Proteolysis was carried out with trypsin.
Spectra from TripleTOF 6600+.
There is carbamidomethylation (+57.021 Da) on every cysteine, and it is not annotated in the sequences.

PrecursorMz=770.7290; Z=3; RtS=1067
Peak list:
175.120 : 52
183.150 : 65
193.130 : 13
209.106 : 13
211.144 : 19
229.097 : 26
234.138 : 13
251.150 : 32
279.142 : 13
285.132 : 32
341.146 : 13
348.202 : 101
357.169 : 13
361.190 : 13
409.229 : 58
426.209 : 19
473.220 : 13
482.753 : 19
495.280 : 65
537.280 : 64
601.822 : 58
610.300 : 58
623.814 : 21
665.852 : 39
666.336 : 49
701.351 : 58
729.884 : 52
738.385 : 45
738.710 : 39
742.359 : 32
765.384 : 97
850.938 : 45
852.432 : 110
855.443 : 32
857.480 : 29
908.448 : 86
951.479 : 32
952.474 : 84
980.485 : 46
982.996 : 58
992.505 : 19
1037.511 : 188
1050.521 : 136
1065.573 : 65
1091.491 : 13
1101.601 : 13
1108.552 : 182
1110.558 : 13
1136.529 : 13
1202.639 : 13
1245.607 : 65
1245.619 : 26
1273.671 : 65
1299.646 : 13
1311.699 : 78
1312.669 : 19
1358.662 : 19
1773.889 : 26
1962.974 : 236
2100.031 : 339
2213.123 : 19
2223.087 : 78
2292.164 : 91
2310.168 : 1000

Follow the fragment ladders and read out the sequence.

The precursor ion at m/z 770.7290 carries charge 3+, so its neutral mass is 2309.165 Da.

With water plus a proton (19.018) as the starting point, the y ladder from the C-terminus reads:
y1 175.120: +156.102 = R
y3 409.229: +234.109 = a gap consistent with A + Y, or F + S, or H + P
y4 537.280: +128.051 = Q
y5 666.336: +129.056 = E
y? 852.432: +186.096 = a gap consistent with W, or S + V
y? 980.485: +128.053 = Q
y? 1037.511: +57.026 = G
y? 1108.552: +71.041 = A
y? 1245.607: +137.055 = H
y? 1962.974: +717.367 = a gap, left open
y? 2100.031: +137.057 = H
y? 2213.123: +113.092 = L/I
Delta mass, final y ion to intact peptide (MH+): 97.05 = P

b series | from N-terminus | start H+ (1.007):
b2 211.144: +210.137 = a gap consistent with L/I + P
b3 348.202: +137.058 = H
b4 495.280: +147.078 = F
b5 610.300: +115.020 = D
b? 952.474: +342.174 = a gap consistent with R + W
b? 1065.573: +113.099 = L/I
b? 1202.639: +137.066 = H
b? 1273.671: +71.032 = A
b? 1773.889: +500.218 = a gap, left open

Together the steps give PLHFD{342.174}LHAGQ{186.096}EQ{234.109}R, with each open stretch written as its mass. I and L are not distinguished.

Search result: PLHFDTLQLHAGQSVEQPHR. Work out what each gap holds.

TLQ weighs 342.190, for the gap of 342.174.
SV weighs 186.100, for the gap of 186.096.
PH weighs 234.112, for the gap of 234.109.
The peptide's calculated mass is 2309.167 Da.

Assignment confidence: 99%
Fragment ions: 175.12 = y1 | 409.23 = y3 | 537.28 = y4 | 666.34 = y5 | 852.43 = y7 | 980.49 = y8 | 1037.51 = y9 | 1108.55 = y10 | 1245.61 = y11 | 850.94 = y15++ | 908.45 = y16++ | 1962.97 = y17 | 2100.03 = y18 | 1050.52 = y18++ | 2213.12 = y19 | 211.14 = b2 | 348.20 = b3 | 495.28 = b4 | 610.30 = b5 | 952.47 = b8 | 1065.57 = b9 | 1202.64 = b10 | 601.82 = b10++ | 1273.67 = b11 | 665.85 = b12++ | 729.88 = b13++ | 1773.89 = b16 | 951.48 = b17++ | 193.13 = b2-H2O | 1312.67 = b12-H2O | 183.15 = a2 | 2310.17 = parent | 251.15 = internal-LH | 285.13 = internal-HF